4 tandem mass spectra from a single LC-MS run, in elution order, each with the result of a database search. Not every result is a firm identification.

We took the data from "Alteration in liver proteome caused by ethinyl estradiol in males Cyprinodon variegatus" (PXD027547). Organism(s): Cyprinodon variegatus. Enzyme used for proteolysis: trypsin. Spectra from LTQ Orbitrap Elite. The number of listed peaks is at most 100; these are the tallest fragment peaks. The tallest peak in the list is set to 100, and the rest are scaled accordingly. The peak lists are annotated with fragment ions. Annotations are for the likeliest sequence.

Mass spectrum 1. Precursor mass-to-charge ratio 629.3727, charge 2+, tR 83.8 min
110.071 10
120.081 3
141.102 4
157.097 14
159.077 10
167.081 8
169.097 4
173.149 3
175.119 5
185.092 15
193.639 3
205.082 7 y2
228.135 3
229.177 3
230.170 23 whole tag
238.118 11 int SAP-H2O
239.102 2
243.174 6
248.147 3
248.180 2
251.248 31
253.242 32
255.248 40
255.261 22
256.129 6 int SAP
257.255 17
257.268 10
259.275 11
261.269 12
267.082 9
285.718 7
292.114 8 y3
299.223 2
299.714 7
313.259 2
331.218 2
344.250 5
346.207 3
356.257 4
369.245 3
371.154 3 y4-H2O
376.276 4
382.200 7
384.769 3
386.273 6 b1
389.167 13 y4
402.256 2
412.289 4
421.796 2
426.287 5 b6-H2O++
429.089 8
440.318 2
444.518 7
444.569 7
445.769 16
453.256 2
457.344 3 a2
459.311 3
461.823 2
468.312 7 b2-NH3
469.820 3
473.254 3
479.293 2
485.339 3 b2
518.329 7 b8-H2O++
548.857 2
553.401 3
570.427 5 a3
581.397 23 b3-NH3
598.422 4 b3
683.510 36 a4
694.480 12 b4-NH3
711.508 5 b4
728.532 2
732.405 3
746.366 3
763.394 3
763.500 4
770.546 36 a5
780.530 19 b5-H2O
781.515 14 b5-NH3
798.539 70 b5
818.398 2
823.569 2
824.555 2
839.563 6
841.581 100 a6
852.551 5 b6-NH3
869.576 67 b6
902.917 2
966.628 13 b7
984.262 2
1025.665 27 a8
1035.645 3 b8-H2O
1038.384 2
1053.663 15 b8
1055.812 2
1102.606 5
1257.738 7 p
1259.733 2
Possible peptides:
  [+229.1629]-RVIISAPSAD (99%)
Modifications: a TMT 6/10/11-plex tag on the N-terminus
Molecular formula: C52[13C]4H97N14[15N]O17
Share of listed intensity explained: 56%

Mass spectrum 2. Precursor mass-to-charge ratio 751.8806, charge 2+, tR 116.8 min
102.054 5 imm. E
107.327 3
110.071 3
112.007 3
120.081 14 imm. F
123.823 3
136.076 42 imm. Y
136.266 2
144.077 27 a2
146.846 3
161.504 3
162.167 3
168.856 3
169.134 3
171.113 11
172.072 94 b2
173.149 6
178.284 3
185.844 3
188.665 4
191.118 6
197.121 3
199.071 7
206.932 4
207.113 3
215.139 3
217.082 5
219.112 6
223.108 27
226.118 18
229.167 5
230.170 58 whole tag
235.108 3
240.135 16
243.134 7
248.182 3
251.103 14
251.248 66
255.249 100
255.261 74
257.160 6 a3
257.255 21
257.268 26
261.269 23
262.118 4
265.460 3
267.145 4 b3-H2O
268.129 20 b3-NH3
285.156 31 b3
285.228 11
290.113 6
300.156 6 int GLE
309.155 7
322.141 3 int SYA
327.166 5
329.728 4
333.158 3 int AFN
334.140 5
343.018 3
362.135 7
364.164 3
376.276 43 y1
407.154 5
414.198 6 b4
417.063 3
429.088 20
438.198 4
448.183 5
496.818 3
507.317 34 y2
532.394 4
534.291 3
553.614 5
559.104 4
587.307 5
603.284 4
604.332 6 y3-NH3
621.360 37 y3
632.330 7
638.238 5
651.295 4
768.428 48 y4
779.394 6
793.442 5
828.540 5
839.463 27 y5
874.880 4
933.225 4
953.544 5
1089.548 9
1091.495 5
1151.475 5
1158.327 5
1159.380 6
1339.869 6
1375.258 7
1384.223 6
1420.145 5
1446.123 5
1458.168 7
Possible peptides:
  NGLESYAFNMK[+229.1629] (99%)
Modifications: a TMT 6/10/11-plex tag on K11
Molecular formula: C64[13C]4H104N15[15N]O20S
Share of listed intensity explained: 41%

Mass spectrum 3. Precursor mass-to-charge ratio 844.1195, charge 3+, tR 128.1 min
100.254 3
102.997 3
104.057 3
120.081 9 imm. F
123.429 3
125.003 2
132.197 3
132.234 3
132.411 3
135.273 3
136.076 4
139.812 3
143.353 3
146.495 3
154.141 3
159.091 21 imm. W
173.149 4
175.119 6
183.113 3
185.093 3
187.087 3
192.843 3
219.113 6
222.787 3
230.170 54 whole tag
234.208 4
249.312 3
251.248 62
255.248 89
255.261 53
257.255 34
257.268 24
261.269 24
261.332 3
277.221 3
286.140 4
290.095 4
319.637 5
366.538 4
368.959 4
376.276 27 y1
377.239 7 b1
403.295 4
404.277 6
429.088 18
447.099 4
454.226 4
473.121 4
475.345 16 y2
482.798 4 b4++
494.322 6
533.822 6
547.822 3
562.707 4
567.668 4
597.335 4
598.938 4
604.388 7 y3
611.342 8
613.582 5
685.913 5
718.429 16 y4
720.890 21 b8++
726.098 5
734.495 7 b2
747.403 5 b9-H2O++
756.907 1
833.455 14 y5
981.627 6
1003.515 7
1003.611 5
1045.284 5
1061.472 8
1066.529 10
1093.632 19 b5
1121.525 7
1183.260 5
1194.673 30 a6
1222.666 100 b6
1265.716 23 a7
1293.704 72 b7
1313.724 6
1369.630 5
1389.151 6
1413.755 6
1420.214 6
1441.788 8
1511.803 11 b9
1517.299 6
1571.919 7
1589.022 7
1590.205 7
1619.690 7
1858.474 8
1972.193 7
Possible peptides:
  [+229.1629]-FK[+229.1629]TEEEAFAWN[+0.9840]NEVK[+229.1629] (90%)
Modifications: a TMT 6/10/11-plex tag on the N-terminus, a TMT 6/10/11-plex tag on K2, deamidation on N11 and a TMT 6/10/11-plex tag on K15
Molecular formula: C108[13C]12H179N22[15N]3O34
Share of listed intensity explained: 43%

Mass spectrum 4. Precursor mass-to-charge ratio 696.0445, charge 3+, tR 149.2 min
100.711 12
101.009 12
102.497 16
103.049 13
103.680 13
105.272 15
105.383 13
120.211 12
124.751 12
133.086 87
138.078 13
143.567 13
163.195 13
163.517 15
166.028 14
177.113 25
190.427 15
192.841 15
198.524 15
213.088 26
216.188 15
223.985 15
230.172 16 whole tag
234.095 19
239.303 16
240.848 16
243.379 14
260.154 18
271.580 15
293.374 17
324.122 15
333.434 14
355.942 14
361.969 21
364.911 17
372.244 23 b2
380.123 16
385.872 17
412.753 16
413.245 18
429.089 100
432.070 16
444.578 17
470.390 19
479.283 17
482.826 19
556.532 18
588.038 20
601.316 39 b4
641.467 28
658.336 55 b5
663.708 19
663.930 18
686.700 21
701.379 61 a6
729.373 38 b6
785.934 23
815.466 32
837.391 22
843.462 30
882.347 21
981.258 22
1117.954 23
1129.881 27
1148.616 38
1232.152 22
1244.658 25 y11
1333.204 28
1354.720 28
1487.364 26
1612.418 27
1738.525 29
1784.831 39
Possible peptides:
  [+229.1629]-AANN[+0.9840]GALPPDLSYIVNAR (40%)